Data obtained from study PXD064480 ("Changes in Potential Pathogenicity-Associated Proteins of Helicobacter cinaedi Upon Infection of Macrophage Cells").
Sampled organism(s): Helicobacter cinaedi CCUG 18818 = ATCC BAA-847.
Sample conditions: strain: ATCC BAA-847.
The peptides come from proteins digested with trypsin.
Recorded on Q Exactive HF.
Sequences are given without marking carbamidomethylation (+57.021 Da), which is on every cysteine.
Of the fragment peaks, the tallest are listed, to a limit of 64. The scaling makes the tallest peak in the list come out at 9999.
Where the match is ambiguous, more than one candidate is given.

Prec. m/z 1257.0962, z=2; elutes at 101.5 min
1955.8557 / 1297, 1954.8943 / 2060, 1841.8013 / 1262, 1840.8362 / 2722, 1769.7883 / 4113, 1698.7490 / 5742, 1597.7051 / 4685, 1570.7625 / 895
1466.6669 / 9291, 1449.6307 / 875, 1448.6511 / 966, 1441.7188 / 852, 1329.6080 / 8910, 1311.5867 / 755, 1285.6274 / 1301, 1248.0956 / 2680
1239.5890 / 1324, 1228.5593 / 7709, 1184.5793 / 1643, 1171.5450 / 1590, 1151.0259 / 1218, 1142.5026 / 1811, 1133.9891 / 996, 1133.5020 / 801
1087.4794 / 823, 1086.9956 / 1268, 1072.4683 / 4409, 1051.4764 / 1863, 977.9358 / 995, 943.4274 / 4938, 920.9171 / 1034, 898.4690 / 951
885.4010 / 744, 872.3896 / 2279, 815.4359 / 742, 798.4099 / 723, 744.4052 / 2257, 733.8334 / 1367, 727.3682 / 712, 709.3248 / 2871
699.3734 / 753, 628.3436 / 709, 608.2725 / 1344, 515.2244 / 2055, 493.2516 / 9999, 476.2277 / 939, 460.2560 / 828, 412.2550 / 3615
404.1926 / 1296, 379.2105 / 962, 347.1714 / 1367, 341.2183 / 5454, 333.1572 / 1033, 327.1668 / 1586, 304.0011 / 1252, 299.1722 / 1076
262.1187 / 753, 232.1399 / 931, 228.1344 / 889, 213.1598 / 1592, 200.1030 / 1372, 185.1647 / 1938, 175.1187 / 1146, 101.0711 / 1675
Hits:
* LVQAFNAATMHTGVEAYTDNFGR: firm, 99%
Mods: none; Theoretical neutral mass: 2512.1805 Da; Precursor error: -1.1 ppm; Intensity explained: 90%; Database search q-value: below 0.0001; Protein match: Flagellin (flaA_1, A0AAI8MLL7); Position in protein: 274-296; Taxon: Helicobacter cinaedi; Observed mass: 2512.178 Da; Residues whose order the peaks leave open: L1-V2
Marked peaks: [(101.0711, "Q immonium"), (175.1187, "y1"), (185.1647, "a2"), (200.1030, "int QA"), (213.1598, "b2"), (228.1344, "int VQ"), (232.1399, "y2"), (262.1187, "int FN"), (299.1722, "int VQA"), (333.1572, "int AFN"), (341.2183, "b3"), (347.1714, "int QAF"), (379.2105, "y3"), (404.1926, "int AFNA"), (412.2550, "b4"), (476.2277, "y4-NH3"), (493.2516, "y4"), (608.2725, "y5"), (709.3248, "y6"), (727.3682, "b7-NH3"), (733.8334, "y13(2+)"), (744.4052, "b7"), (798.4099, "b8-NH3"), (815.4359, "b8"), (872.3896, "y7"), (885.4010, "y16(2+)"), (898.4690, "b9-H2O"), (920.9171, "y17(2+)"), (943.4274, "y8"), (977.9358, "y18(2+)"), (1051.4764, "y19(2+)"), (1072.4683, "y9"), (1086.9956, "y20(2+)"), (1142.5026, "y21-NH3(2+)"), (1151.0259, "y21(2+)"), (1171.5450, "y10"), (1184.5793, "b11"), (1228.5593, "y11"), (1248.0956, "p-H2O(2+)"), (1285.6274, "b12"), (1311.5867, "y12-H2O"), (1329.6080, "y12"), (1441.7188, "b14"), (1448.6511, "y13-H2O"), (1449.6307, "y13-NH3"), (1466.6669, "y13"), (1570.7625, "b15"), (1597.7051, "y14"), (1698.7490, "y15"), (1769.7883, "y16"), (1840.8362, "y17"), (1954.8943, "y18")]